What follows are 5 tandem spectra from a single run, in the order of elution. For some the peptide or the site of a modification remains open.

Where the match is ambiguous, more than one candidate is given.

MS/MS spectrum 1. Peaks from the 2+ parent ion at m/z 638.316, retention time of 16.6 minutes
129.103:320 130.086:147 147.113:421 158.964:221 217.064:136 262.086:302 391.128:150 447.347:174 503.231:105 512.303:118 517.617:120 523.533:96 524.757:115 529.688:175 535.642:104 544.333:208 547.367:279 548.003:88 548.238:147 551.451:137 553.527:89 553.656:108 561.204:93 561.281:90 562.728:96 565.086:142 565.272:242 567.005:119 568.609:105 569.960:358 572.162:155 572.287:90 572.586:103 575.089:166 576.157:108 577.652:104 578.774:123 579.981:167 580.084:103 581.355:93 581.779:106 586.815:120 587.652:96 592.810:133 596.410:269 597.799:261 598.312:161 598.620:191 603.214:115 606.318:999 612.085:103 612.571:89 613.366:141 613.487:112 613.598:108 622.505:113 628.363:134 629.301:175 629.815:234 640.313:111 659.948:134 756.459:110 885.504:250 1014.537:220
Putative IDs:
1) M[+15.9949]NEEKE[-18.0106]ELKK (weak, 45%)
2) M[+15.9949]NEEKEE[-18.0106]LKK (weak, 45%)
Peak assignments, taking the likeliest candidate: 129.103 = y1-H2O, 130.086 = y1-NH3, 147.113 = y1, 262.086 = b2, 391.128 = b3, 606.318 = prec-CH4SO 2+, 628.363 = y5, 756.459 = y6, 885.504 = y7, 1014.537 = y8

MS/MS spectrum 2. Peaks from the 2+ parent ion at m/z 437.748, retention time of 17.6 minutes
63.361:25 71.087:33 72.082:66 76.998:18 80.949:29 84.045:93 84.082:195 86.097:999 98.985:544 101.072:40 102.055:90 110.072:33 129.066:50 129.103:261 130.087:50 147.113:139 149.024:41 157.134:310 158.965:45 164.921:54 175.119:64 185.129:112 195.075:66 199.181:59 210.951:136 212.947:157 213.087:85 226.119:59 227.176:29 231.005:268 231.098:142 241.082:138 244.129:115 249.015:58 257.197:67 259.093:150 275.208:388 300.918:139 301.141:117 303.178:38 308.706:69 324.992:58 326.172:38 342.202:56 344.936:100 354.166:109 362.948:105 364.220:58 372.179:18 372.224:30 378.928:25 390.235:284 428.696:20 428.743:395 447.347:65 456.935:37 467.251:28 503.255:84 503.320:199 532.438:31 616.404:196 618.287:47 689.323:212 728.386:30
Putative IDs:
1) EELIDKK (moderate, 75%)
Peak assignments: 84.045 = imm. E-H2O, 84.082 = imm. K-NH3, 86.097 = imm. L/I, 102.055 = a1, 129.103 = y1-H2O, 130.087 = y1-NH3, 147.113 = y1, 199.181 = internal LI-CO, 227.176 = internal LI, 231.098 = a2, 241.082 = b2-H2O, 244.129 = internal DK, 257.197 = y2-H2O, 259.093 = b2, 275.208 = y2, 308.706 = y5 2+, 342.202 = internal LID, 354.166 = b3-H2O, 364.220 = y6-H2O 2+, 372.179 = b3, 372.224 = y3-H2O, 390.235 = y3, 428.743 = prec-H2O 2+, 467.251 = b4-H2O, 503.320 = y4, 616.404 = y5, 728.386 = b6

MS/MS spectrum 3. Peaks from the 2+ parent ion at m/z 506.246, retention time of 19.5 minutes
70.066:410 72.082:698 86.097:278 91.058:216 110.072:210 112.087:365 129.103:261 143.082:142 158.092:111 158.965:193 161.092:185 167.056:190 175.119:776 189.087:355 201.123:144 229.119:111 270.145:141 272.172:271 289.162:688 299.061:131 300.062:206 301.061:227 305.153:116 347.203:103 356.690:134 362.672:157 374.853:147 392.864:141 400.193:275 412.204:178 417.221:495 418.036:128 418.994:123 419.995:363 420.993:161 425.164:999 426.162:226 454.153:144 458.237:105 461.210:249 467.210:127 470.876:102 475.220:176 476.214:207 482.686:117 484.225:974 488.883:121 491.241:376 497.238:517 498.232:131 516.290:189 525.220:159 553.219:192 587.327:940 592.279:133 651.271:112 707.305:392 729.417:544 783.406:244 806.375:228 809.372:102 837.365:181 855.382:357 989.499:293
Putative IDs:
1) STVDAVQGGR with a sodium ion in place of a proton (+21.982 Da); the site is not settled (strong, 90%)
Peak assignments: 72.082 = imm. V, 112.087 = imm. R-NH3, 158.092 = y1-NH3, 161.092 = a2, 175.119 = y1, 189.087 = b2, 201.123 = internal TV, 270.145 = b3-H2O, 289.162 = y3, 362.672 = y7 2+, 400.193 = y4-NH3, 412.204 = y8 2+, 417.221 = y4, 425.164 = b4, 497.238 = prec-H2O 2+, 516.290 = y5, 587.327 = y6, 707.305 = y7-NH3, 806.375 = y8-NH3, 809.372 = a9, 837.365 = b9

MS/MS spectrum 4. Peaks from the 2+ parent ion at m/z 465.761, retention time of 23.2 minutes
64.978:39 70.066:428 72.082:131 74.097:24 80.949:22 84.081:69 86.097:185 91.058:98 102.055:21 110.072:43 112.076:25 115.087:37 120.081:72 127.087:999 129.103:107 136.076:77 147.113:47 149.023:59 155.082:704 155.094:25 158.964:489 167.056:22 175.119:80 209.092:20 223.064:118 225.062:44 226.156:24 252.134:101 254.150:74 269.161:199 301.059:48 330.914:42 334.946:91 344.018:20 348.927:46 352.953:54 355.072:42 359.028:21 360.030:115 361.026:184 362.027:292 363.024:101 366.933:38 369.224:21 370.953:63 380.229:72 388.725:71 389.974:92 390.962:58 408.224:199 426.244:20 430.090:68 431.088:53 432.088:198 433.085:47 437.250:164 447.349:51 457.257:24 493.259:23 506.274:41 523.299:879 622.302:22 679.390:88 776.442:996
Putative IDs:
1) GPPK[+27.9949]PGPPR (strong, 90%)
Modifications: formylation on K4; Chemical formula: C42H67N13O11; Calculated monoisotopic mass: 929.5083 Da; Explained intensity: 57%; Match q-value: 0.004
Peak assignments: 70.066 = imm. P, 127.087 = a2, 155.082 = b2, 175.119 = y1, 226.156 = internal PK[+27.9949]-CO, 252.134 = b3, 254.150 = internal PK[+27.9949], 369.224 = y3, 380.229 = a4, 388.725 = y7 2+, 408.224 = b4, 426.244 = y4, 437.250 = y8 2+, 506.274 = y5-NH3, 523.299 = y5, 679.390 = y6, 776.442 = y7

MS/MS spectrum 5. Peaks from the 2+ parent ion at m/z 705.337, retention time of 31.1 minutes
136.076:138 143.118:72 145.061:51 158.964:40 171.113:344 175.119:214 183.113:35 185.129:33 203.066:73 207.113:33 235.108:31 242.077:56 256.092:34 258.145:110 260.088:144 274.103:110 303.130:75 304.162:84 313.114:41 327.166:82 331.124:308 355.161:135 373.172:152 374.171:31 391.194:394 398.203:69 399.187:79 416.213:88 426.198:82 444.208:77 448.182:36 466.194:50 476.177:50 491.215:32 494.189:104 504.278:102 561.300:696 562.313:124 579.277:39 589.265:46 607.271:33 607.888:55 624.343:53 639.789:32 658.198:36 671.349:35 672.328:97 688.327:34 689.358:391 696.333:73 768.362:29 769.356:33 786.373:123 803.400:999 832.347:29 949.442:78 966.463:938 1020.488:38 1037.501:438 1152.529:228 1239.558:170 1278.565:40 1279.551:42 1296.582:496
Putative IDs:
1) LGSS[+27.9949]AEFRDSQGK (very weak, 25%)
Peak assignments: 143.118 = a2, 171.113 = b2, 242.077 = internal GSS[+27.9949]-H2O, 256.092 = internal SS[+27.9949]A-H2O, 258.145 = b3, 260.088 = internal GSS[+27.9949], 274.103 = internal SS[+27.9949]A, 313.114 = internal DSQ-H2O, 331.124 = internal DSQ, 355.161 = b4-H2O, 373.172 = b4, 416.213 = a5, 426.198 = b5-H2O, 444.208 = b5, 639.789 = y12-H2O 2+, 696.333 = prec-H2O 2+, 949.442 = y8-NH3, 966.463 = y8, 1037.501 = y9, 1152.529 = y10, 1239.558 = y11, 1278.565 = y12-H2O, 1279.551 = y12-NH3, 1296.582 = y12

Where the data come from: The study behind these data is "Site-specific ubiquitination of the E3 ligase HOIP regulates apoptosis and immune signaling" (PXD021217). This sample is of Homo sapiens origin. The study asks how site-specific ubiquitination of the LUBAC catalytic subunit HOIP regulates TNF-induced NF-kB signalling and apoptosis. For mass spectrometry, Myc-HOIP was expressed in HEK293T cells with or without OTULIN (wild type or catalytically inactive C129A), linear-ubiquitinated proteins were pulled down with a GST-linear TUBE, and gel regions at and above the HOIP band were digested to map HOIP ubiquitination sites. Sample details: strain: HEK293T; material: cells; extract: GST-linear TUBE pulldown, in-gel tryptic digest. Protease: trypsin. Spectra were acquired by HCD fragmentation; the instrument was Q Exactive.